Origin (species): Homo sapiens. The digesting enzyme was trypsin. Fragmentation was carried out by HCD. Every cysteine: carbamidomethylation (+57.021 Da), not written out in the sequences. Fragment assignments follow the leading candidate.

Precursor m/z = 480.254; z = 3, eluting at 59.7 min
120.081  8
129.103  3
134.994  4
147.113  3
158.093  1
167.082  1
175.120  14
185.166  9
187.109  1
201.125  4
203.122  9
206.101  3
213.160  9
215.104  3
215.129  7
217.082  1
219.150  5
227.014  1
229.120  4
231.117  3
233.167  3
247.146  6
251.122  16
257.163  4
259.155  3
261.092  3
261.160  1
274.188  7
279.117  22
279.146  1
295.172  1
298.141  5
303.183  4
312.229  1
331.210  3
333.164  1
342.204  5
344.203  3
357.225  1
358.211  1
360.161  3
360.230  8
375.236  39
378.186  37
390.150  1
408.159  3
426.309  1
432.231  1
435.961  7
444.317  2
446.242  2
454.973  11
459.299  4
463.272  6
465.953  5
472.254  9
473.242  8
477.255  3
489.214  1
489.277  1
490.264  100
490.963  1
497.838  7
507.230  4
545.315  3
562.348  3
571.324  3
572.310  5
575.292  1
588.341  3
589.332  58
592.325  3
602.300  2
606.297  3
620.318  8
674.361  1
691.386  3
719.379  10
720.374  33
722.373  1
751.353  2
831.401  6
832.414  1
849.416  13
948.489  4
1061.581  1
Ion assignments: 490.26 is y(4), 589.33 is y(5), 375.24 is y(3), 378.19 is b(3), 720.37 is y(6), 279.12 is b(2), 251.12 is a(2), 175.12 is y(1), 849.42 is y(7), 719.38 is b(6), 213.16 is internal-VL, 472.25 is y(4)-H2O, 203.12 is internal-MV-CO, 185.17 is internal-VL-CO, 473.24 is internal-LVEM, 120.08 is imm(F), 360.23 is internal-FVL, 274.19 is y(2), 247.15 is internal-FV, 831.40 is y(7)-H2O, 342.20 is internal-LVE, 219.15 is internal-FV-CO, 572.31 is y(5)-NH3, 459.30 is internal-FVLV, 257.16 is y(2)-NH3, 948.49 is y(8), 201.13 is internal-TV, 229.12 is internal-VE, 571.32 is y(5)-H2O, 231.12 is internal-MV, 215.10 is internal-VD, 360.16 is internal-VEM, 261.09 is internal-EM, 691.39 is a(6), 295.17 is y(5)(2+), 312.23 is internal-VLV, 187.11 is internal-VD-CO, 357.23 is y(3)-H2O, 358.21 is y(3)-NH3, 158.09 is y(1)-NH3, 217.08 is internal-DT, 832.41 is b(7)-H2O
Best match: MFVLVEMVDTVR (confidence 99%)
Formula: C64H107N15O18S2
Explained intensity: 79%
Backbone bonds with an ion: 10 of 11
Protein match: DNA-directed RNA polymerase III subunit RPC8 (POLR3H, Q9Y535)
Taxon: Homo sapiens